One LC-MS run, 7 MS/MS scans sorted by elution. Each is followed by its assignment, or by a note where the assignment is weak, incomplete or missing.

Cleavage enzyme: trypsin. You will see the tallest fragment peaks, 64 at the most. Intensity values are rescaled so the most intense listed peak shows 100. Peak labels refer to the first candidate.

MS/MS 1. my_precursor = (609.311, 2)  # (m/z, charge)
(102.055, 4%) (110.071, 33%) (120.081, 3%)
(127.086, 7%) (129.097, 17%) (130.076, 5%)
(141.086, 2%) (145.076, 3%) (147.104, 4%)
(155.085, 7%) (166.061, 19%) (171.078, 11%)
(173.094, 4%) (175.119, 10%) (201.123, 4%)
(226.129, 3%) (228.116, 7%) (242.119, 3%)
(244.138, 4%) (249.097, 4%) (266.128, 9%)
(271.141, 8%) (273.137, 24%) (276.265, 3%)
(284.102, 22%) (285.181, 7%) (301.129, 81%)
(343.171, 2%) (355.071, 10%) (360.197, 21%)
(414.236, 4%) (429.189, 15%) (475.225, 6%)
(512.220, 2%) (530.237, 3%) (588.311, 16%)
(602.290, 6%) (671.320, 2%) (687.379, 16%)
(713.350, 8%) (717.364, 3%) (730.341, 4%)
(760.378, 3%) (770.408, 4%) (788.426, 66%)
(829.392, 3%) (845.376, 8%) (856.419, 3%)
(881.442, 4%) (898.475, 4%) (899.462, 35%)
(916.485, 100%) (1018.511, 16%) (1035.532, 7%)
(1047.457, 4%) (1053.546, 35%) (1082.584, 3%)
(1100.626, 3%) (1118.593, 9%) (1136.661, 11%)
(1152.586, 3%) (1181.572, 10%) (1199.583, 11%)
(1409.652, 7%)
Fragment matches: {"110.071": "immonium H", "175.119": "y1", "266.128": "int HQ", "273.137": "a2", "301.129": "b2", "429.189": "b3", "512.220": "b4-H2O", "530.237": "b4", "687.379": "y7", "788.426": "y8", "898.475": "y9-H2O", "899.462": "y9-NH3", "916.485": "y9", "1035.532": "y10-H2O", "1053.546": "y10"}
Top candidate: YHQTGDLGGLR isolated at M+1
P(correct): 99%
Could also be: n/a

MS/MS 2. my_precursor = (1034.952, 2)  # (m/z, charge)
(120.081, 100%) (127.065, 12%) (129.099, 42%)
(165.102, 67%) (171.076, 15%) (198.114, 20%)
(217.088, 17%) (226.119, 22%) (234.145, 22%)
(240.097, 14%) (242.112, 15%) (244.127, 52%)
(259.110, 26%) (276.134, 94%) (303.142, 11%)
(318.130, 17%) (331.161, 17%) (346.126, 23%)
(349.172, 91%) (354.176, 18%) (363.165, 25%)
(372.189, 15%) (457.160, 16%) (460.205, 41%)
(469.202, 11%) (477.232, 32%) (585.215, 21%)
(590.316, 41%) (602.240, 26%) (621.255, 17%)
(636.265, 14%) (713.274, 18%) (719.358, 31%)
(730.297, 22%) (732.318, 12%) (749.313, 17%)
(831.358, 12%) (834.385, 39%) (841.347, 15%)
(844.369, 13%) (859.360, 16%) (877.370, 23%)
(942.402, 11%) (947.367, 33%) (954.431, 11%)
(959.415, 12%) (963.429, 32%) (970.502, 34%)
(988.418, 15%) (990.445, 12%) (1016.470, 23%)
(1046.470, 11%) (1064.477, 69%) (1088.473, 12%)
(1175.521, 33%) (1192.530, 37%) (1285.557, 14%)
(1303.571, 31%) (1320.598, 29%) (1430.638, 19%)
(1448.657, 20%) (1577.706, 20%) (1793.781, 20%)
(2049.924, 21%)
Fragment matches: -
Top candidate: unknown

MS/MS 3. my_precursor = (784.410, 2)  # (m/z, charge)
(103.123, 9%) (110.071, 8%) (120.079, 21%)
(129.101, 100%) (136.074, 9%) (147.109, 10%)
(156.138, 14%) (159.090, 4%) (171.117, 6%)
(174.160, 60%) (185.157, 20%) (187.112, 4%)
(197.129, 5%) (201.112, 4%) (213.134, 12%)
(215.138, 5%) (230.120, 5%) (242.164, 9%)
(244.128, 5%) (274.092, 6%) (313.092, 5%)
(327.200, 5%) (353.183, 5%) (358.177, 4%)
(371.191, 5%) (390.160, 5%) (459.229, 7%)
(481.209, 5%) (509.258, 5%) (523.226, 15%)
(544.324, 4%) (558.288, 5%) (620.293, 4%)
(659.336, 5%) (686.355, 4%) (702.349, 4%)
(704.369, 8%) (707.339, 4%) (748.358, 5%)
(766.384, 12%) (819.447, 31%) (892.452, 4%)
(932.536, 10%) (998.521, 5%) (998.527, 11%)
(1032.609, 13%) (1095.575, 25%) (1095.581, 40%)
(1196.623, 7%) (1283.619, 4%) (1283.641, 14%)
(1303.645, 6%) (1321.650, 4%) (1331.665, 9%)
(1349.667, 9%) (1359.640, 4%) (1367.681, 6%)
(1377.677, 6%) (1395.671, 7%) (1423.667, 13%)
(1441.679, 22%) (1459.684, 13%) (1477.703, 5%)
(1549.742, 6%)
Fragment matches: {"215.138": "a2", "353.183": "b3-H2O", "371.191": "b3", "544.324": "y4", "659.336": "y5", "998.527": "y8", "1095.581": "y9", "1196.623": "y10"}
Top candidate: ELQTPPLEDQLQR isolated at M+1
P(correct): 70%
Could also be: n/a

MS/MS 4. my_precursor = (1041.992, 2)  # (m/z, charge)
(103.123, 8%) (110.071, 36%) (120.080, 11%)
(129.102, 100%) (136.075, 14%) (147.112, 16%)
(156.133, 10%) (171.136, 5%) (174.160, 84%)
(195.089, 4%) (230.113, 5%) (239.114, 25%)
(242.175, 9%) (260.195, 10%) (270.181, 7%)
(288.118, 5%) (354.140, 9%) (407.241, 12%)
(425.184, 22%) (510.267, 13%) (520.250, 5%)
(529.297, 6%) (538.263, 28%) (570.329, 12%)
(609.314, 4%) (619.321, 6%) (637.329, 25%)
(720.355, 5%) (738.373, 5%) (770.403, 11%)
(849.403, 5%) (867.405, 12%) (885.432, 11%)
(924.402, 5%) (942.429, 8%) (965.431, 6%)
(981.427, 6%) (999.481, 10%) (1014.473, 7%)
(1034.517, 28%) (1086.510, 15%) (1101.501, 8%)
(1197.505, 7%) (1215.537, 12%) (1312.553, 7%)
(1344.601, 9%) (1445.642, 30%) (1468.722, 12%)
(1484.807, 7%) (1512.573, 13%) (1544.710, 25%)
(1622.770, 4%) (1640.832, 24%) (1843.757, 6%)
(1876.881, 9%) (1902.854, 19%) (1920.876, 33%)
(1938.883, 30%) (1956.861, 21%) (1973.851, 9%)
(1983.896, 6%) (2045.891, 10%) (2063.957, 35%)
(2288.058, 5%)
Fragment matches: {"110.071": "immonium H", "120.080": "immonium F", "129.102": "y1-H2O", "136.075": "immonium Y", "147.112": "y1", "239.114": "b2", "260.195": "y2", "288.118": "int TDA", "354.140": "b3", "425.184": "b4", "510.267": "a5", "520.250": "b5-H2O", "538.263": "b5", "570.329": "y4", "619.321": "b6-H2O", "637.329": "b6", "720.355": "b7-H2O", "738.373": "b7", "770.403": "y6", "849.403": "b8-H2O", "867.405": "b8", "885.432": "y7", "1014.473": "y8", "1101.501": "y9", "1215.537": "y10", "1312.553": "b12", "1344.601": "y11", "1445.642": "y12", "1544.710": "y13"}
Top candidate: HTDAIVTENSEN(+0.98)AEYFLK isolated at M+1
P(correct): 90%
Could also be: n/a

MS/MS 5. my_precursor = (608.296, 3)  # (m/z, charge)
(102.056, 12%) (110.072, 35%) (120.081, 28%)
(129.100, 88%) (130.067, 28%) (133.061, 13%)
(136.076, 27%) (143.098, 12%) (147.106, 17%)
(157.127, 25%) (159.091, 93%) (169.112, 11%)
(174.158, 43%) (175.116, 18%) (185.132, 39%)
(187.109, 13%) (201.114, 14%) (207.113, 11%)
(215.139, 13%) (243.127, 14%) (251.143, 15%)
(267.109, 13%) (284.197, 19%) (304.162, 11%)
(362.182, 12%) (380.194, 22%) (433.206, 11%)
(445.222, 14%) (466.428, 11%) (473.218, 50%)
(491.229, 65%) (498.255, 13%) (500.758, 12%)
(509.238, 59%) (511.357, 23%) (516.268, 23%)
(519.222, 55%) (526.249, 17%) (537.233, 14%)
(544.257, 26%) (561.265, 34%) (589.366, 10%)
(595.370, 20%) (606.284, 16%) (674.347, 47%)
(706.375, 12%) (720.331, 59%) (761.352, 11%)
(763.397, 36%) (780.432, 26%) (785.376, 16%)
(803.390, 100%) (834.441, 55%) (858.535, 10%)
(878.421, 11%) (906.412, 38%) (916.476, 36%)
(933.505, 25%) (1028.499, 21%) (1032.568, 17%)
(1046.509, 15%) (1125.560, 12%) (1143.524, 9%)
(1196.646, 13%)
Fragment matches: {"102.056": "immonium E", "110.072": "immonium H", "159.091": "immonium W", "175.116": "y1", "267.109": "b2", "304.162": "y2", "362.182": "b3-H2O", "380.194": "b3", "433.206": "y3", "561.265": "y4", "606.284": "b5", "674.347": "y5", "720.331": "b6", "785.376": "y6-H2O", "803.390": "y6", "878.421": "a7", "906.412": "b7", "916.476": "y7"}
Top candidate: HELPENWLEIQEER isolated at M+1
P(correct): 99%
Could also be: n/a

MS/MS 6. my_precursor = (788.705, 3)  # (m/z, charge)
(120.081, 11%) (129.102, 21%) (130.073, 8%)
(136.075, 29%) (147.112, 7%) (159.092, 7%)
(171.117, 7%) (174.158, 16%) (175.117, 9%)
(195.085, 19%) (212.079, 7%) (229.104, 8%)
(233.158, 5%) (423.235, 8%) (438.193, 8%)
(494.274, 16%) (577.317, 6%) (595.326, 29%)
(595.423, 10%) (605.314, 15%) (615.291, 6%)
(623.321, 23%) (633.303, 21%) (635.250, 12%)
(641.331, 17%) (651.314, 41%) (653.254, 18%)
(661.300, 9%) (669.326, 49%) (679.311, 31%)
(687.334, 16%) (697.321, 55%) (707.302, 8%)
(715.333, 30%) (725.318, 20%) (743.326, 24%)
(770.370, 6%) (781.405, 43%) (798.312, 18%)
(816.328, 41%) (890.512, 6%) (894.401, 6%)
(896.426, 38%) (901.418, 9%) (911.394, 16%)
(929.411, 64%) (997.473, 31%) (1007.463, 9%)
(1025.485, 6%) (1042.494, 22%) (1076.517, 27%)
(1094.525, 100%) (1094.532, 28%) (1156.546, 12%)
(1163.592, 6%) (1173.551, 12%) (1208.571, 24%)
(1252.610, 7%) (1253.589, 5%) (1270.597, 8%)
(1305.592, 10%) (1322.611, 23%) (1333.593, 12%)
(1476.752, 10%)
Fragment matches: {"120.081": "immonium F", "136.075": "immonium Y", "159.092": "immonium W", "175.117": "y1", "195.085": "b2", "423.235": "y3", "494.274": "y4", "595.326": "y5", "635.250": "b6-H2O", "781.405": "y6", "798.312": "b7-H2O", "816.328": "b7", "896.426": "y7", "901.418": "a8", "911.394": "b8-H2O", "929.411": "b8", "997.473": "y8", "1042.494": "b9", "1076.517": "y9-H2O", "1094.525": "y9", "1156.546": "b10", "1208.571": "y10", "1305.592": "y11-NH3", "1322.611": "y11"}
Top candidate: GHNENTYLINNPTDWTATFR
P(correct): 99%
Could also be: n/a

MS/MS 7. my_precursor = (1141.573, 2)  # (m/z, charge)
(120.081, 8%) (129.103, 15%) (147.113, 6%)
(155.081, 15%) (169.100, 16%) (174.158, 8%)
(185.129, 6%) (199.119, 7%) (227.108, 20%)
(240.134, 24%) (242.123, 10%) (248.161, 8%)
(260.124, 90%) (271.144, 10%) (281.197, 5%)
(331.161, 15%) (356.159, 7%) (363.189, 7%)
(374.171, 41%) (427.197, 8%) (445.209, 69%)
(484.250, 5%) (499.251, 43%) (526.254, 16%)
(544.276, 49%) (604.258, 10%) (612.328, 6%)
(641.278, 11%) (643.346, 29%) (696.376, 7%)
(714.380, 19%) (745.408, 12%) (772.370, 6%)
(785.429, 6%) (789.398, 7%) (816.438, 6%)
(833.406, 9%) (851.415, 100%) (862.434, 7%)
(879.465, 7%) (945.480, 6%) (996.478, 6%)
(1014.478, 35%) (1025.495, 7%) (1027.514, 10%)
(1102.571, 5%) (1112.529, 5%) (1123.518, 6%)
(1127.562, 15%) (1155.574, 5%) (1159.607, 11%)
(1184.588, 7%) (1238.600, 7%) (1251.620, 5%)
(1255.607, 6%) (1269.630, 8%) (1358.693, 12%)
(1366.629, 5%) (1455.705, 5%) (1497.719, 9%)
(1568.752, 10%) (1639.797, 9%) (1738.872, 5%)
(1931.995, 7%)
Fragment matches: {"120.081": "immonium F", "129.103": "y1-H2O", "147.113": "y1", "248.161": "y2", "356.159": "b3-H2O", "363.189": "y3", "374.171": "b3", "427.197": "b4-H2O", "445.209": "b4", "484.250": "int NQQL", "526.254": "y4", "544.276": "b5", "604.258": "int PLDYD", "641.278": "y5", "643.346": "b6", "696.376": "b7-H2O", "714.380": "b7", "833.406": "y7-H2O", "851.415": "y7", "996.478": "y8-H2O", "1014.478": "y8", "1027.514": "b10", "1127.562": "y9", "1155.574": "b11", "1238.600": "y10-NH3", "1255.607": "y10", "1497.719": "y12", "1568.752": "y13", "1639.797": "y14", "1738.872": "y15"}
Top candidate: (+26.02)-EAFAVVAANQQLYPLDYDTK
P(correct): 90%
Could also be: n/a